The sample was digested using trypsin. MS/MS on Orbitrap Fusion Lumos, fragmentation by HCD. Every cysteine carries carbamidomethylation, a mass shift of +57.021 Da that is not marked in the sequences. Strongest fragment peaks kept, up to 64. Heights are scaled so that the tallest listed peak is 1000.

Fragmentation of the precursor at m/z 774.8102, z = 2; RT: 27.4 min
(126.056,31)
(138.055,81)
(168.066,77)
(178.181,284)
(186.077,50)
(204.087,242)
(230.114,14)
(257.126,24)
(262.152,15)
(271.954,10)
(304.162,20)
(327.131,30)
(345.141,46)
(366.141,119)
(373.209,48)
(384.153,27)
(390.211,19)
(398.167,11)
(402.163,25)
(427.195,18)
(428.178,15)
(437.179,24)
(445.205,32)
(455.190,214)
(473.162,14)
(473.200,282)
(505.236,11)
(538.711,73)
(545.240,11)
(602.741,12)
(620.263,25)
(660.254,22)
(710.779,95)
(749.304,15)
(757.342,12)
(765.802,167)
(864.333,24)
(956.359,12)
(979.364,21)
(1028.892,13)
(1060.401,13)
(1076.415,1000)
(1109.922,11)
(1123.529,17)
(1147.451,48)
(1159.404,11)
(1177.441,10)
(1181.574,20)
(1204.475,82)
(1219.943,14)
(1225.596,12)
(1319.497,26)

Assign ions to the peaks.
262.152: y2 +SR
390.211: y4 +GA
505.236: y5 +D
620.263: y6 +D
749.304: y7 +E
864.333: y8 +D
979.364: y9 +D
1076.415: y10 +P
538.711: y10^2+
1147.451: y11 +A
1204.475: y12 +G
602.741: y12^2+
1319.497: y13 +D
660.254: y13^2+
710.779: y14^2+ +T
230.114: b3 +GAT
345.141: b4 +D
402.163: b5 +G
473.200: b6 +A
1159.404: b12
327.131: b4-H2O
384.153: b5-H2O
455.190: b6-H2O
445.205: a6
765.802: prec-H2O^2+

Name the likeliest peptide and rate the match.
GATDGAPDDEDDGASR 99%

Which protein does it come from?
Sodium/calcium exchanger 2 (Slc8a2, Q8K596, Mus musculus), residues 380 to 395 (not unique: other genes encoding it, 1).

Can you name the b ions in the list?
b3, b4, b5, b6 and b12.

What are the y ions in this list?
y2, y4, y5, y6, y7, y8, y9, y10, y11, y12, y13 and y14.